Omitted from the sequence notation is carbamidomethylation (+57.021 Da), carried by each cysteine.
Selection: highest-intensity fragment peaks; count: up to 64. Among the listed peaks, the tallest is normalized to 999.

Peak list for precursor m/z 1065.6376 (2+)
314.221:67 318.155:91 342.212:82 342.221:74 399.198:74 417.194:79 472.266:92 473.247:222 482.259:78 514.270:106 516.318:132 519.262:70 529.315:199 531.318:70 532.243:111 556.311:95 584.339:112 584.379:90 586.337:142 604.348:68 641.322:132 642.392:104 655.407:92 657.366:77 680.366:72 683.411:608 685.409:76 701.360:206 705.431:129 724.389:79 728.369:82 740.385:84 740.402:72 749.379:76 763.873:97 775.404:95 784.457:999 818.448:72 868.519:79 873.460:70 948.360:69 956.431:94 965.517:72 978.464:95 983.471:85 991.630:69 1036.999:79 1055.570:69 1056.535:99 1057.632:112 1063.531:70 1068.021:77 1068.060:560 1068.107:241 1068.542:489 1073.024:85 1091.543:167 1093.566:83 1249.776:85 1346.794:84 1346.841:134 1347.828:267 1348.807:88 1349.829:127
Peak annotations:
mz,ion
529.32,y5
642.39,y6
1249.78,y12
1346.79,y13
342.21,b4
584.34,b6
683.41,b7
784.46,b8
314.22,a4
Sequence: KGGVELVTPPLNGLILPGVTR, 0.90
Error: +1.6 ppm | Intensity explained: 27% | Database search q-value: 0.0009 | Order taken from the database: K1-V4, E5-L6, P10-I15, P17-R21
Likely also present: GIDVQQVSLVINYDLPNSR (2+, m/z 1065.57): y4 473.25, b6 641.32, y6 701.36, y8 978.46, y9 1091.54

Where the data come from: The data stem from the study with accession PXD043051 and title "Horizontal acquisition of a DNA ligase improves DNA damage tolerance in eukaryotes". Sample species: Adineta vaga. The digesting enzyme was trypsin. For these measurements the instrument was timsTOF Pro.